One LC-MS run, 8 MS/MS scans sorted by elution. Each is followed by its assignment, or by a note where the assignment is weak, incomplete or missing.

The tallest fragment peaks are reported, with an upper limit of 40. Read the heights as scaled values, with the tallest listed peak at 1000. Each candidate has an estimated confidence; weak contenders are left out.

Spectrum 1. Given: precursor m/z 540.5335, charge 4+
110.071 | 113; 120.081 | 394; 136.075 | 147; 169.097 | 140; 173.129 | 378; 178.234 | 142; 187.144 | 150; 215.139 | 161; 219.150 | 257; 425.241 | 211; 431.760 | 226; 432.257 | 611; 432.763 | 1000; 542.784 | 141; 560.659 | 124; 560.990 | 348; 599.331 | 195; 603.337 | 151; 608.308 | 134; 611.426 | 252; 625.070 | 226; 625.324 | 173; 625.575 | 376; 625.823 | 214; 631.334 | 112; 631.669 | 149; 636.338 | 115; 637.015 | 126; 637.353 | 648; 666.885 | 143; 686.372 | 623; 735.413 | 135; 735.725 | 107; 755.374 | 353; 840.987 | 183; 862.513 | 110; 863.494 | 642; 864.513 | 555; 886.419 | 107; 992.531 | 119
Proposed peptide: EHIVEFMPAIEPLNNHIR, 90%
Modified residues: none | Matched intensity: 27%
Fragment ions:
110.071 | 113 <imm(H)>; 120.081 | 394 <imm(F)>; 136.075 | 147 <?>; 169.097 | 140 <?>; 173.129 | 378 <?>; 178.234 | 142 <?>; 187.144 | 150 <?>; 215.139 | 161 <?>; 219.150 | 257 <?>; 425.241 | 211 <y(11)(3+)>; 431.760 | 226 <?>; 432.257 | 611 <?>; 432.763 | 1000 <?>; 542.784 | 141 <?>; 560.659 | 124 <?>; 560.990 | 348 <?>; 599.331 | 195 <?>; 603.337 | 151 <?>; 608.308 | 134 <b(5)>; 611.426 | 252 <?>; 625.070 | 226 <?>; 625.324 | 173 <?>; 625.575 | 376 <?>; 625.823 | 214 <?>; 631.334 | 112 <?>; 631.669 | 149 <y(16)(3+)>; 636.338 | 115 <?>; 637.015 | 126 <?>; 637.353 | 648 <y(11)(2+)>; 666.885 | 143 <?>; 686.372 | 623 <?>; 735.413 | 135 <?>; 735.725 | 107 <?>; 755.374 | 353 <b(6)>; 840.987 | 183 <?>; 862.513 | 110 <?>; 863.494 | 642 <y(7)>; 864.513 | 555 <?>; 886.419 | 107 <b(7)>; 992.531 | 119 <y(8)>

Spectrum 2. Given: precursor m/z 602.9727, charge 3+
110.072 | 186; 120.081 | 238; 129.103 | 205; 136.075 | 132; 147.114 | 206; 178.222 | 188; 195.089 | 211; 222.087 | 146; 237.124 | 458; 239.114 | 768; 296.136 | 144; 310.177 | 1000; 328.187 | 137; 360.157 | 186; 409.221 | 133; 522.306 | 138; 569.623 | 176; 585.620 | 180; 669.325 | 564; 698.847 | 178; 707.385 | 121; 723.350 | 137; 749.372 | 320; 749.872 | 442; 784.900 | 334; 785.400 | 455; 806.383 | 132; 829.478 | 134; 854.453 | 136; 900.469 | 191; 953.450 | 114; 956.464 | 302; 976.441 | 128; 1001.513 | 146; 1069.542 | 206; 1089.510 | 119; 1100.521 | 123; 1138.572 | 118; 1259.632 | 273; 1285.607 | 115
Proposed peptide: THGLLGQFFHPFDYK, 99%
Modified residues: none | Matched intensity: 69%
Fragment ions:
110.072 | 186 <imm(H)>; 120.081 | 238 <imm(F)>; 129.103 | 205 <y(1)-18>; 136.075 | 132 <imm(Y)>; 147.114 | 206 <y(1)>; 178.222 | 188 <?>; 195.089 | 211 <internal HG>; 222.087 | 146 <?>; 237.124 | 458 <?>; 239.114 | 768 <b(2)>; 296.136 | 144 <b(3)>; 310.177 | 1000 <y(2)>; 328.187 | 137 <?>; 360.157 | 186 <internal PFD>; 409.221 | 133 <b(4)>; 522.306 | 138 <b(5)>; 569.623 | 176 <?>; 585.620 | 180 <?>; 669.325 | 564 <y(5)>; 698.847 | 178 <?>; 707.385 | 121 <b(7)>; 723.350 | 137 <?>; 749.372 | 320 <b(13)(2+)>; 749.872 | 442 <b(13)(2+) M+1>; 784.900 | 334 <y(13)(2+)>; 785.400 | 455 <y(13)(2+) M+1>; 806.383 | 132 <y(6)>; 829.478 | 134 <?>; 854.453 | 136 <b(8)>; 900.469 | 191 <?>; 953.450 | 114 <y(7)>; 956.464 | 302 <?>; 976.441 | 128 <?>; 1001.513 | 146 <b(9)>; 1069.542 | 206 <?>; 1089.510 | 119 <?>; 1100.521 | 123 <y(8)>; 1138.572 | 118 <b(10)>; 1259.632 | 273 <?>; 1285.607 | 115 <y(10)>

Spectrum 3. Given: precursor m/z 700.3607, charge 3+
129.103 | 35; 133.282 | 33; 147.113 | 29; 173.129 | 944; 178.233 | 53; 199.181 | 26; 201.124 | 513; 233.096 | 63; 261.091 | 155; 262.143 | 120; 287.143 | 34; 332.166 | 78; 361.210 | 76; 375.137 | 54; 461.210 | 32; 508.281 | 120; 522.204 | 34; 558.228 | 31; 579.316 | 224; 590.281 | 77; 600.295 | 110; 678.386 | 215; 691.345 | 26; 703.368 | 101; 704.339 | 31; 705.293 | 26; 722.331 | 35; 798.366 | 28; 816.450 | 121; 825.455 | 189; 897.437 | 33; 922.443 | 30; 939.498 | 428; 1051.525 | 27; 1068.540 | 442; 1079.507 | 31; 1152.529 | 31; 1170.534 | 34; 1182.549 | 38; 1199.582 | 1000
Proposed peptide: GTGQDPELVADSILIDVNDK, 90%
Modified residues: none | Matched intensity: 11%
Fragment ions:
129.103 | 35 <y(1)-18>; 133.282 | 33 <?>; 147.113 | 29 <y(1)>; 173.129 | 944 <?>; 178.233 | 53 <?>; 199.181 | 26 <?>; 201.124 | 513 <?>; 233.096 | 63 <?>; 261.091 | 155 <?>; 262.143 | 120 <y(2)>; 287.143 | 34 <?>; 332.166 | 78 <?>; 361.210 | 76 <?>; 375.137 | 54 <?>; 461.210 | 32 <?>; 508.281 | 120 <?>; 522.204 | 34 <?>; 558.228 | 31 <?>; 579.316 | 224 <?>; 590.281 | 77 <y(5)>; 600.295 | 110 <?>; 678.386 | 215 <?>; 691.345 | 26 <?>; 703.368 | 101 <y(6)>; 704.339 | 31 <?>; 705.293 | 26 <?>; 722.331 | 35 <?>; 798.366 | 28 <b(8)>; 816.450 | 121 <y(7)>; 825.455 | 189 <?>; 897.437 | 33 <b(9)>; 922.443 | 30 <?>; 939.498 | 428 <?>; 1051.525 | 27 <?>; 1068.540 | 442 <?>; 1079.507 | 31 <?>; 1152.529 | 31 <b(12)-18>; 1170.534 | 34 <b(12)>; 1182.549 | 38 <?>; 1199.582 | 1000 <?>
Probably co-isolated: TVMENFVAFVDK (2+), giving b(2) 201.124, b(3) 332.166, y(3) 361.210, b(4) 461.210, y(4) 508.281, y(5) 579.316, y(6) 678.386, y(7) 825.455, y(8) 939.498, y(9) 1068.540, y(10) 1199.582

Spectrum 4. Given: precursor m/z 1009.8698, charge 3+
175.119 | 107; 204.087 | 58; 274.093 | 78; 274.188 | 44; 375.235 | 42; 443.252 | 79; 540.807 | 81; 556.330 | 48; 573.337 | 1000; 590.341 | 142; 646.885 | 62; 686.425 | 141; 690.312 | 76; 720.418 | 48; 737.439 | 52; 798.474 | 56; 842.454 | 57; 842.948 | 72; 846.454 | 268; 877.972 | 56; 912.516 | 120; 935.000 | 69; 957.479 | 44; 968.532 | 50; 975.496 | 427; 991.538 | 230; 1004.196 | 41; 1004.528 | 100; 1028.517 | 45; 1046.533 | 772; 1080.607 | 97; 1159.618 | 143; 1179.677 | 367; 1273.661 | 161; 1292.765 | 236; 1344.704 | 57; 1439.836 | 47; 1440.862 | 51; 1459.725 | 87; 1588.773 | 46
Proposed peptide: LSLELGGKNPAVIFEDANLAEC[+57.0215]IPTTVR, 99%
Modified residues: carbamidomethylation on C22 | Matched intensity: 93%
Fragment ions:
175.119 | 107 <y(1)>; 204.087 | 58 <?>; 274.093 | 78 <?>; 274.188 | 44 <y(2)>; 375.235 | 42 <y(3)>; 443.252 | 79 <b(4)>; 540.807 | 81 <b(11)(2+)>; 556.330 | 48 <?>; 573.337 | 1000 <y(5)>; 590.341 | 142 <b(12)(2+)>; 646.885 | 62 <b(13)(2+)>; 686.425 | 141 <y(6)>; 690.312 | 76 <?>; 720.418 | 48 <b(14)(2+)>; 737.439 | 52 <?>; 798.474 | 56 <b(8)>; 842.454 | 57 <b(16)(2+)>; 842.948 | 72 <b(16)(2+) M+1>; 846.454 | 268 <y(7)>; 877.972 | 56 <b(17)(2+)>; 912.516 | 120 <b(9)>; 935.000 | 69 <b(18)(2+)>; 957.479 | 44 <y(8)-18>; 968.532 | 50 <?>; 975.496 | 427 <y(8)>; 991.538 | 230 <b(19)(2+)>; 1004.196 | 41 <precursor-17(3+)>; 1004.528 | 100 <precursor-17(3+) M+1>; 1028.517 | 45 <y(9)-18>; 1046.533 | 772 <y(9)>; 1080.607 | 97 <b(11)>; 1159.618 | 143 <y(10)>; 1179.677 | 367 <b(12)>; 1273.661 | 161 <y(11)>; 1292.765 | 236 <b(13)>; 1344.704 | 57 <y(12)>; 1439.836 | 47 <b(14)>; 1440.862 | 51 <?>; 1459.725 | 87 <y(13)>; 1588.773 | 46 <y(14)>

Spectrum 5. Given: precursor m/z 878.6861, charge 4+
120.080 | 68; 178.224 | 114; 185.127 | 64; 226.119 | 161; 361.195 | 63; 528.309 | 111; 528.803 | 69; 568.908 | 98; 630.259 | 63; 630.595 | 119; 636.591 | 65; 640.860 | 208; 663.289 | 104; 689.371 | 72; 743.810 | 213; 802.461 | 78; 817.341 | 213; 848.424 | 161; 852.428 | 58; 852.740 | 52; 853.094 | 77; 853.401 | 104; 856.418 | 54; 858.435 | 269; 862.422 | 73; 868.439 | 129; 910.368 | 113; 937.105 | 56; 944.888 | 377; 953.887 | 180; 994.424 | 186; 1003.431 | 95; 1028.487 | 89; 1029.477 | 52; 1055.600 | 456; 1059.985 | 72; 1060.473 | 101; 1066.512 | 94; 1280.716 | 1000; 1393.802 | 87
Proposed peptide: C[+57.0215]PDAGRPVC[+57.0215]TADADFADSVLLPQPGVLGGWTLR, 90%
Modified residues: carbamidomethylation on C1 and carbamidomethylation on C9 | Matched intensity: 65%
Fragment ions:
120.080 | 68 <imm(F)>; 178.224 | 114 <?>; 185.127 | 64 <?>; 226.119 | 161 <internal PQ>; 361.195 | 63 <?>; 528.309 | 111 <y(10)(2+)>; 528.803 | 69 <?>; 568.908 | 98 <?>; 630.259 | 63 <?>; 630.595 | 119 <?>; 636.591 | 65 <?>; 640.860 | 208 <y(12)(2+)>; 663.289 | 104 <?>; 689.371 | 72 <y(6)>; 743.810 | 213 <b(14)(2+)>; 802.461 | 78 <y(7)>; 817.341 | 213 <b(15)(2+)>; 848.424 | 161 <?>; 852.428 | 58 <?>; 852.740 | 52 <?>; 853.094 | 77 <?>; 853.401 | 104 <b(8)>; 856.418 | 54 <?>; 858.435 | 269 <?>; 862.422 | 73 <?>; 868.439 | 129 <?>; 910.368 | 113 <b(17)(2+)>; 937.105 | 56 <?>; 944.888 | 377 <b(18)-18(2+)>; 953.887 | 180 <b(18)(2+)>; 994.424 | 186 <b(19)-18(2+)>; 1003.431 | 95 <b(19)(2+)>; 1028.487 | 89 <?>; 1029.477 | 52 <?>; 1055.600 | 456 <y(10)>; 1059.985 | 72 <b(20)(2+)>; 1060.473 | 101 <?>; 1066.512 | 94 <?>; 1280.716 | 1000 <y(12)>; 1393.802 | 87 <y(13)>

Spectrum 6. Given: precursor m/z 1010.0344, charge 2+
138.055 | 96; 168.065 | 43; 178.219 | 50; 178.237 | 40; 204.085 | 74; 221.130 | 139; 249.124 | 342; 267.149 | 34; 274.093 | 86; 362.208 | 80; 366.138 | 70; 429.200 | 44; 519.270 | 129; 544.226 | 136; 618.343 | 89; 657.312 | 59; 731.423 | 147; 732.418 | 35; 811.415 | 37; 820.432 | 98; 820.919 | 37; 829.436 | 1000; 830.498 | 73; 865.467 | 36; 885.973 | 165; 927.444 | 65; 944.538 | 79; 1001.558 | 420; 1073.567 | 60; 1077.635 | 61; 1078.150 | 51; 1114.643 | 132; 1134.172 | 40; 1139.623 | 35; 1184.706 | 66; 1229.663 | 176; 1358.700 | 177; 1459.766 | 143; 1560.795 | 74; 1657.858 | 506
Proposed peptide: TFIPTTEDIGNVLVC[+57.0215]LAR, 99%
Modified residues: carbamidomethylation on C15 | Matched intensity: 81%
Fragment ions:
138.055 | 96 <?>; 168.065 | 43 <?>; 178.219 | 50 <?>; 178.237 | 40 <?>; 204.085 | 74 <?>; 221.130 | 139 <a(2)>; 249.124 | 342 <b(2)>; 267.149 | 34 <?>; 274.093 | 86 <?>; 362.208 | 80 <b(3)>; 366.138 | 70 <?>; 429.200 | 44 <internal PTTE>; 519.270 | 129 <y(4)>; 544.226 | 136 <internal PTTED>; 618.343 | 89 <y(5)>; 657.312 | 59 <internal PTTEDI>; 731.423 | 147 <y(6)>; 732.418 | 35 <?>; 811.415 | 37 <?>; 820.432 | 98 <y(15)-18(2+)>; 820.919 | 37 <y(15)-17(2+)>; 829.436 | 1000 <y(15)(2+)>; 830.498 | 73 <y(7)>; 865.467 | 36 <?>; 885.973 | 165 <y(16)(2+)>; 927.444 | 65 <?>; 944.538 | 79 <y(8)>; 1001.558 | 420 <y(9)>; 1073.567 | 60 <?>; 1077.635 | 61 <?>; 1078.150 | 51 <?>; 1114.643 | 132 <y(10)>; 1134.172 | 40 <?>; 1139.623 | 35 <?>; 1184.706 | 66 <?>; 1229.663 | 176 <y(11)>; 1358.700 | 177 <y(12)>; 1459.766 | 143 <y(13)>; 1560.795 | 74 <y(14)>; 1657.858 | 506 <y(15)>

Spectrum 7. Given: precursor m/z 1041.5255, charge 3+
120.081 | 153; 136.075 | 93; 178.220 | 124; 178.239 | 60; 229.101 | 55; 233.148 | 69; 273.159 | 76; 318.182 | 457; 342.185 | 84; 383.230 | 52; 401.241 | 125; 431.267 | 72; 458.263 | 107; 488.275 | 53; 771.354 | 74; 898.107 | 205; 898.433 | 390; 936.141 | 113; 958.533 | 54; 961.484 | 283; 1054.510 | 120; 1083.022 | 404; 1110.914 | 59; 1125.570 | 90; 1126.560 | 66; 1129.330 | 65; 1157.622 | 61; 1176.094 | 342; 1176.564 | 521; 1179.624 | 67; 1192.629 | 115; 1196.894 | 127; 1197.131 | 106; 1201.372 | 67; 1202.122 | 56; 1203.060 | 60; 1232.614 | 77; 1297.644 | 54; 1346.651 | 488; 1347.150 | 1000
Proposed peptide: GLFLPMLWGGEPEGQAAAQEHSWQEILK, 90%
Modified residues: none | Matched intensity: 49%
Fragment ions:
120.081 | 153 <imm(F)>; 136.075 | 93 <?>; 178.220 | 124 <?>; 178.239 | 60 <?>; 229.101 | 55 <?>; 233.148 | 69 <?>; 273.159 | 76 <?>; 318.182 | 457 <b(3)>; 342.185 | 84 <internal LPM>; 383.230 | 52 <?>; 401.241 | 125 <?>; 431.267 | 72 <b(4)>; 458.263 | 107 <?>; 488.275 | 53 <?>; 771.354 | 74 <?>; 898.107 | 205 <?>; 898.433 | 390 <?>; 936.141 | 113 <?>; 958.533 | 54 <b(8)>; 961.484 | 283 <y(17)(2+)>; 1054.510 | 120 <y(19)(2+)>; 1083.022 | 404 <y(20)(2+)>; 1110.914 | 59 <?>; 1125.570 | 90 <?>; 1126.560 | 66 <?>; 1129.330 | 65 <?>; 1157.622 | 61 <?>; 1176.094 | 342 <?>; 1176.564 | 521 <?>; 1179.624 | 67 <?>; 1192.629 | 115 <?>; 1196.894 | 127 <?>; 1197.131 | 106 <?>; 1201.372 | 67 <?>; 1202.122 | 56 <?>; 1203.060 | 60 <?>; 1232.614 | 77 <y(22)(2+)>; 1297.644 | 54 <y(10)>; 1346.651 | 488 <y(24)(2+)>; 1347.150 | 1000 <y(24)(2+) M+1>

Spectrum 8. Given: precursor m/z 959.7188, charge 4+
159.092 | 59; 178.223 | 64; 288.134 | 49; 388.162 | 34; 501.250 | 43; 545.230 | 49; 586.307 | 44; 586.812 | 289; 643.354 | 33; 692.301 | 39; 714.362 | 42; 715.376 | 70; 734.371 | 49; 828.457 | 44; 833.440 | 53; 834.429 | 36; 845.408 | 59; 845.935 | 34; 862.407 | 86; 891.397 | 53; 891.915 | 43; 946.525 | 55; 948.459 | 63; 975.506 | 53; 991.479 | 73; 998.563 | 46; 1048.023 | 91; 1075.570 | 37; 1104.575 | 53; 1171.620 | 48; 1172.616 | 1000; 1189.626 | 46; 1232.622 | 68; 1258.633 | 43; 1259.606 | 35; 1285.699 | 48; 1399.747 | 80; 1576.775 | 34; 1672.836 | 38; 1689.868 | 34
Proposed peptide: TWVQAQGAC[+57.0215]QELGAQLLSLASYEEEHFVANMLNK, 60%; else other, 40%
Fragment ions:
159.092 | 59 <imm(W)>; 178.223 | 64 <?>; 288.134 | 49 <b(2)>; 388.162 | 34 <?>; 501.250 | 43 <?>; 545.230 | 49 <?>; 586.307 | 44 <b(5)>; 586.812 | 289 <?>; 643.354 | 33 <?>; 692.301 | 39 <?>; 714.362 | 42 <b(6)>; 715.376 | 70 <?>; 734.371 | 49 <?>; 828.457 | 44 <?>; 833.440 | 53 <?>; 834.429 | 36 <?>; 845.408 | 59 <?>; 845.935 | 34 <?>; 862.407 | 86 <?>; 891.397 | 53 <y(15)(2+)>; 891.915 | 43 <?>; 946.525 | 55 <?>; 948.459 | 63 <?>; 975.506 | 53 <?>; 991.479 | 73 <y(17)(2+)>; 998.563 | 46 <?>; 1048.023 | 91 <y(18)(2+)>; 1075.570 | 37 <?>; 1104.575 | 53 <y(19)(2+)>; 1171.620 | 48 <?>; 1172.616 | 1000 <?>; 1189.626 | 46 <?>; 1232.622 | 68 <y(22)(2+)>; 1258.633 | 43 <?>; 1259.606 | 35 <?>; 1285.699 | 48 <?>; 1399.747 | 80 <?>; 1576.775 | 34 <?>; 1672.836 | 38 <?>; 1689.868 | 34 <?>

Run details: Digested with trypsin. Fragmentation: HCD; instrument: Orbitrap Fusion Lumos.